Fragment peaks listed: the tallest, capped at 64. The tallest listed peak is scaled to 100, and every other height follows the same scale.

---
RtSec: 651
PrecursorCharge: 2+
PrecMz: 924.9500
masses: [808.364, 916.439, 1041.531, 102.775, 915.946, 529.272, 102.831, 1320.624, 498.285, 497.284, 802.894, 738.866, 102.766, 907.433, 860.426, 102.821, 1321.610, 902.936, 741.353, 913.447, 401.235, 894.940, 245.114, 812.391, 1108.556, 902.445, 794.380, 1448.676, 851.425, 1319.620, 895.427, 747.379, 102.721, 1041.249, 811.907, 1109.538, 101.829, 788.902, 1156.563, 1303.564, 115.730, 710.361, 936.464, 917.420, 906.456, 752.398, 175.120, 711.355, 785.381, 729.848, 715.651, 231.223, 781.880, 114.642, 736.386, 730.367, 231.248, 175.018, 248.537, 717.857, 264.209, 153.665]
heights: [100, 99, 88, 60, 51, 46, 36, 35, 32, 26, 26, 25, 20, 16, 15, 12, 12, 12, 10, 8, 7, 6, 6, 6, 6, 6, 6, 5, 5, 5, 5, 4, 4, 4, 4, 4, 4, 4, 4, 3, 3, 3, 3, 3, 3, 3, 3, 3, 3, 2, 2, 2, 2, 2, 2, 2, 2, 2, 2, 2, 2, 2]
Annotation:
245.114 → y2
529.272 → y4
741.353 → y6
812.391 → y7
913.447 → y8
1041.531 → y9
1156.563 → y10
1319.620 → y11
1448.676 → y12
401.235 → b3
808.364 → b6
936.464 → b7
1108.556 → b9
1320.624 → b11
738.866 → b12^2
802.894 → b13^2
851.425 → b14^2
794.380 → y7-H2O
895.427 → y8-H2O
730.367 → b12-NH3^2
915.946 → parent-H2O^2
916.439 → parent-NH3^2
Candidate: LMREYDKTAPDRQPE
Match probability: 99%
Elemental formula: C78H125N23O27S | Share of listed intensity explained: 62% | Backbone bonds with an ion: 11 of 14 | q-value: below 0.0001 | Protein: Sulfatase (Amuc_1182, B2URC2) | Position in protein: 451-465 | Measured neutral mass: 1847.885 Da

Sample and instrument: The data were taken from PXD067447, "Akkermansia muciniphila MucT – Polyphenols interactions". The sample material stems from Akkermansia muciniphila ATCC BAA-835. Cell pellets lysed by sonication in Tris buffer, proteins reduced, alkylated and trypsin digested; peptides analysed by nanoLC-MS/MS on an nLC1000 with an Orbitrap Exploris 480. Protease used: trypsin. Run on Orbitrap Exploris 480, fragmented with HCD.